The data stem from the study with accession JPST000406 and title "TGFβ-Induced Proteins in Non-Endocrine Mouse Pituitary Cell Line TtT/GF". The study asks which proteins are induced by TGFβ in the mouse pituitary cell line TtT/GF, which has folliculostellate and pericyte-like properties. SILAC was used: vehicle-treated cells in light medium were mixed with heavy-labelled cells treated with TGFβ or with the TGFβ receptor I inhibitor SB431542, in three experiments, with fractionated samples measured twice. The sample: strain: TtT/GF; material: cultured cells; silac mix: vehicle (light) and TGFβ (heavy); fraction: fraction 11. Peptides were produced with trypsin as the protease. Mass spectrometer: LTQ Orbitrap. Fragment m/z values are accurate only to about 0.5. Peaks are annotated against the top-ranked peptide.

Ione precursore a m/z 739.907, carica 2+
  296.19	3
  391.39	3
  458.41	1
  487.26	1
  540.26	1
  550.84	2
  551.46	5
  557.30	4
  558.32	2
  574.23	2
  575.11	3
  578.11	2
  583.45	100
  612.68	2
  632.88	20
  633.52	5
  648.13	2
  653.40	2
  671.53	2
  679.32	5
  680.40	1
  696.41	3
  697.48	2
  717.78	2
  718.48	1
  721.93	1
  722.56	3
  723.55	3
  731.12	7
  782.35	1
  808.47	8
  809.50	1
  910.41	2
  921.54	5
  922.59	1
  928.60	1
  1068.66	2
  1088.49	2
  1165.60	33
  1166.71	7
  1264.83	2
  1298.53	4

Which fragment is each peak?
391.39 y3, 551.46 y4, 679.32 y5, 808.47 y6, 921.54 y7, 1165.60 y9, 583.45 y9(2+), 632.88 y10(2+), 671.53 b6, 928.60 b8, 296.19 b3-H2O, 653.40 b6-H2O, 910.41 b8-H2O, 731.12 p-H2O(2+), 680.40 y5 iso1, 809.50 y6 iso1, 922.59 y7 iso1, 1166.71 y9 iso1

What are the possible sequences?
ITVPFLEQC(cam)PIR(+6)
Reliability: high

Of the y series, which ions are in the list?
y3, y4, y5, y6, y7, y9 and y10.

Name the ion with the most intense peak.
The peak at m/z 583.45 is assigned to y9(2+), which represents the last 9 residues (PFLEQCPIR), charge 2+.

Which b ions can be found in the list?
b6 and b8.